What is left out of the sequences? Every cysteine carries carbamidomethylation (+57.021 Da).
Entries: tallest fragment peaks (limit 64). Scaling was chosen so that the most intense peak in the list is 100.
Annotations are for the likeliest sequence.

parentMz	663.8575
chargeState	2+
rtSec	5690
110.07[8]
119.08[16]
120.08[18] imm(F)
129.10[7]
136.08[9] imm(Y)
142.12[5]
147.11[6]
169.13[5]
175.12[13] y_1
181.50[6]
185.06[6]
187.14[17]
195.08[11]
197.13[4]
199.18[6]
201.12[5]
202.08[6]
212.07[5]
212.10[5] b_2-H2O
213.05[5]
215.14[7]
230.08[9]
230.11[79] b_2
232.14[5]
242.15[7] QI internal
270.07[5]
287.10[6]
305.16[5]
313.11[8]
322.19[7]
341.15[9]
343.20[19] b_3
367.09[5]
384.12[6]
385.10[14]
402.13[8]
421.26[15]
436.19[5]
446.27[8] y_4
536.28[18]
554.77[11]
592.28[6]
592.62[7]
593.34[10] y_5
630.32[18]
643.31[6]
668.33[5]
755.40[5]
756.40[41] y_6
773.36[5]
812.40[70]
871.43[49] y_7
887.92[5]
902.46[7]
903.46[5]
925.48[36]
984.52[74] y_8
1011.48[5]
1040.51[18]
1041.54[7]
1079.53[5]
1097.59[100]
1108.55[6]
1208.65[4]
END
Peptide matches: {"TQILDYFSALR": 0.99}
Modifications: none; Formula: C61H95N15O18; Monoisotopic mass: 1325.6980 Da; Error: +1.9 ppm; Explained intensity: 36%; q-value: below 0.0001; From protein: ubiquitinyl hydrolase 1 (TGME49_315860, S8ETM4); Measured neutral mass: 1325.700 Da

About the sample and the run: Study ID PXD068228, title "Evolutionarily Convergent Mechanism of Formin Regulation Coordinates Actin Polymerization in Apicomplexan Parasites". organism=Toxoplasma gondii ME49. Recorded for this sample: strain: ME49; extract: in-gel tryptic digest. Enzymatic digestion was performed using trypsin. Data were collected on Orbitrap Eclipse.